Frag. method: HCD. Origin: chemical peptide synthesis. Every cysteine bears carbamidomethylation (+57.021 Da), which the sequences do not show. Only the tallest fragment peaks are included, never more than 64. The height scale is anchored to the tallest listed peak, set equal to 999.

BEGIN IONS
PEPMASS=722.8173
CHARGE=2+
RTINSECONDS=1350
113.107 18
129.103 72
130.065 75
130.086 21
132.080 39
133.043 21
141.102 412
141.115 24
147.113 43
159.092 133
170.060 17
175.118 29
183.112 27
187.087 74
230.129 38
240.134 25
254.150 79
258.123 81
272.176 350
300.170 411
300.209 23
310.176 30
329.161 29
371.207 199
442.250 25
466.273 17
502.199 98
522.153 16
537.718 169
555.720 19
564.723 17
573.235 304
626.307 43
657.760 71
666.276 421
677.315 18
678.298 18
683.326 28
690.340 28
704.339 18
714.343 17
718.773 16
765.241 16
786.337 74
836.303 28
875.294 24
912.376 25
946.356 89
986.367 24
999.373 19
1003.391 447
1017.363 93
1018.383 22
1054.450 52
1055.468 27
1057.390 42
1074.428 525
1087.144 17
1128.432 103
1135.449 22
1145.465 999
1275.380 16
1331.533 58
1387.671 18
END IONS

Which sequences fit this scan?
IWAAGCCCRYK
P(correct): 99%
Other possibilities: none close

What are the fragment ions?
y1-H2O+ at 129.103 | y1-NH3+ at 130.086 | immonium C(cam) at 133.043 | y1+ at 147.113 | immonium W at 159.092 | int WA-CO at 230.129 | int WA at 258.123 | a2+ at 272.176 | b2+ at 300.170 | y2+ at 310.176 | int WAA at 329.161 | b3+ at 371.207 | b4+ at 442.250 | y3+ at 466.273 | y7++ at 502.199 | y8++ at 537.718 | y9-NH3++ at 564.723 | y9++ at 573.235 | y4+ at 626.307 | y10-NH3++ at 657.760 | y10++ at 666.276 | y5+ at 786.337 | y7-NH3+ at 986.367 | y7+ at 1003.391 | y8-NH3+ at 1057.390 | y8+ at 1074.428 | y9-NH3+ at 1128.432 | b9+ at 1135.449 | y9+ at 1145.465 | y10+ at 1331.533

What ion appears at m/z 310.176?
The ion y2+ gives the peak at m/z 310.176; it corresponds to the last 2 residues (YK), charge 1+.

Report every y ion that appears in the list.
y1, y2, y3, y4, y5, y7, y8, y9 and y10.